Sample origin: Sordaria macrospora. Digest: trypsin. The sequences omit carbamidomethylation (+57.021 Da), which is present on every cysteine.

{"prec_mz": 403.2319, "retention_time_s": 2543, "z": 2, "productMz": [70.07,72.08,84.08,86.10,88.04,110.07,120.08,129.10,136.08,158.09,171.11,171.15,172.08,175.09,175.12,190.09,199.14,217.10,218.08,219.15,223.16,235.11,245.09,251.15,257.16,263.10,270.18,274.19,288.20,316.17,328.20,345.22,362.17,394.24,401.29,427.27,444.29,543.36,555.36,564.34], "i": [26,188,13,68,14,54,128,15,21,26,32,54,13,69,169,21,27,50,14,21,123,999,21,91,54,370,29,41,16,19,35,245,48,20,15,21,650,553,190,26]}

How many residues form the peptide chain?
Residue count: 7.

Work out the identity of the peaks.
y1 +R at 175.12; y2 +V at 274.19; y3 +A at 345.22; y4 +V at 444.29; y5 +V at 543.36; b2 +DF at 263.10; b3 +V at 362.17; y1-NH3 at 158.09; y2-NH3 at 257.16; y3-NH3 at 328.20; y4-NH3 at 427.27; b2-H2O at 245.09; a1 at 88.04; a2 at 235.11; internal VA at 171.11; internal VV-CO at 171.15; internal VV at 199.14; internal VVA at 270.18; V immonium at 72.08; F immonium at 120.08

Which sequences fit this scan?
DFVVAVR
Match probability: 99%